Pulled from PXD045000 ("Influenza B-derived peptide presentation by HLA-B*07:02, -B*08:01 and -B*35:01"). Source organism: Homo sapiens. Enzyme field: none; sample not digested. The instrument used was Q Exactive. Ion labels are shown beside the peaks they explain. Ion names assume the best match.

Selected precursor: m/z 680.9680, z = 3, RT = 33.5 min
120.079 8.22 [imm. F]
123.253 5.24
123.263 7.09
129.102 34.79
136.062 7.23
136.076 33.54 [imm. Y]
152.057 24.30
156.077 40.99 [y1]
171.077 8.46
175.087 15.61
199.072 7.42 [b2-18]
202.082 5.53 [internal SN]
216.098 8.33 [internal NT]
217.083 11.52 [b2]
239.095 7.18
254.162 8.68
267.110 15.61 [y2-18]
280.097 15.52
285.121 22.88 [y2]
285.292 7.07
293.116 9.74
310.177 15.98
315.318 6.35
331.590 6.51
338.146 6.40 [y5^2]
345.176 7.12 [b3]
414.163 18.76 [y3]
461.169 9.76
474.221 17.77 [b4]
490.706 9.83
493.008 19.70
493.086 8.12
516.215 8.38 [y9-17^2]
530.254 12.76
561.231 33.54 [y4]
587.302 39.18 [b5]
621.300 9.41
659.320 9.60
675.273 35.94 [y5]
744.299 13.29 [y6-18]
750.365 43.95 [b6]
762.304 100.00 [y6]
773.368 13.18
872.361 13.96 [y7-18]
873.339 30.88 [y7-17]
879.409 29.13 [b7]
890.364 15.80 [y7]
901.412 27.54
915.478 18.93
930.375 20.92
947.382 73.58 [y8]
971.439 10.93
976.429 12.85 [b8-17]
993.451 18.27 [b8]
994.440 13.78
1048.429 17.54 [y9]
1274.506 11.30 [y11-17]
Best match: TDKELYENTGQSNFEEH [high]
Mods: none
Molecular formula: C86H125N23O35
Calculated monoisotopic mass: 2039.8708 Da
Precursor mass error: +5.5 ppm
Protein match: Protein GAPT (GAPT, Q8N292)
Residues: 107-123
Species: Homo sapiens
Stretches of unproven order: T1-D2